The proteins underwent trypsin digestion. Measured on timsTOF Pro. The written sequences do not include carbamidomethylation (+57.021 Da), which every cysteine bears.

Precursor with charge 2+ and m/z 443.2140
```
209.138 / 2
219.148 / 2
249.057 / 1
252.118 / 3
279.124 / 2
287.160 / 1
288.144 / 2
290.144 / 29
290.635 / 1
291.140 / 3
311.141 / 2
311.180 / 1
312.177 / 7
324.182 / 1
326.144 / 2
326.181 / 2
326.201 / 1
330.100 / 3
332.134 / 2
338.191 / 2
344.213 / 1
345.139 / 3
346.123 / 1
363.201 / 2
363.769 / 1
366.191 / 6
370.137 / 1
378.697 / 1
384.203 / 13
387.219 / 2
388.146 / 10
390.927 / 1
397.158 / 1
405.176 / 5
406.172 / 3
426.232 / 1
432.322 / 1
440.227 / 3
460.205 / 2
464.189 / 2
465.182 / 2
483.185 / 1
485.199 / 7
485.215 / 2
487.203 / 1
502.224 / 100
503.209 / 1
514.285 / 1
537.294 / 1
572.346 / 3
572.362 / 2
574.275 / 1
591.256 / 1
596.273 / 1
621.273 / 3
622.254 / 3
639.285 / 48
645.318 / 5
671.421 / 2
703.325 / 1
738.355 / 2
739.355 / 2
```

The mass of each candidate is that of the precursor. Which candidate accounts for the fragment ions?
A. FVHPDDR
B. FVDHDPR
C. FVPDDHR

The answer is A. The counts of b and y ions that match are 7 for A, 2 for B and 3 for C.

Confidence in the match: 99%
Peak annotations:
219.15  a2
290.14  y2
311.14  y5-H2O++
366.19  b3-H2O
384.20  b3
388.15  y3-NH3
405.18  y3
485.20  y4-NH3
502.22  y4
596.27  b5
621.27  y5-H2O
622.25  y5-NH3
639.29  y5
738.36  y6